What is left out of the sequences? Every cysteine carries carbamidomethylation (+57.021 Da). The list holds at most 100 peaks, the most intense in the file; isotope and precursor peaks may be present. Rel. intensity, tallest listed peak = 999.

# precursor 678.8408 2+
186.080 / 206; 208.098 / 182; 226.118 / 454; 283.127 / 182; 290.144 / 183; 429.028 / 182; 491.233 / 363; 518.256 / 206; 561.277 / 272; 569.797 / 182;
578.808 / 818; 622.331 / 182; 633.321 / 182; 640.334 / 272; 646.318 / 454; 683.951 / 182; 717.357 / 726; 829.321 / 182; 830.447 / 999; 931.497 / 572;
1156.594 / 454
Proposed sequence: EAPQTLAQEVDR
P(correct): 99%
Next best: none
Molecular formula: C56H93N17O22 | Explained intensity: 74% | Bonds covered: 7 of 11 | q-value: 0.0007 | From protein: Protein YdgA (ydgA, P77804) | Measured neutral mass: 1355.667 Da
Matched peaks: 290.14 (y2 +DR), 518.26 (y4 +EV), 646.32 (y5 +Q), 717.36 (y6 +A), 830.45 (y7 +L), 931.50 (y8 +T), 1156.59 (y10 +PQ), 578.81 (y10^2), 640.33 (b6), 569.80 (y10-H2O^2), 622.33 (b6-H2O), 226.12 (internal PQ)

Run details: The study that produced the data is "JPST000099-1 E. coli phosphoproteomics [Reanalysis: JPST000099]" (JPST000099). The specimen is from Escherichia coli. Conditions of this sample: extract: phosphopeptide enrichment. The enzyme used for digestion was trypsin. Data were collected on TripleTOF 5600.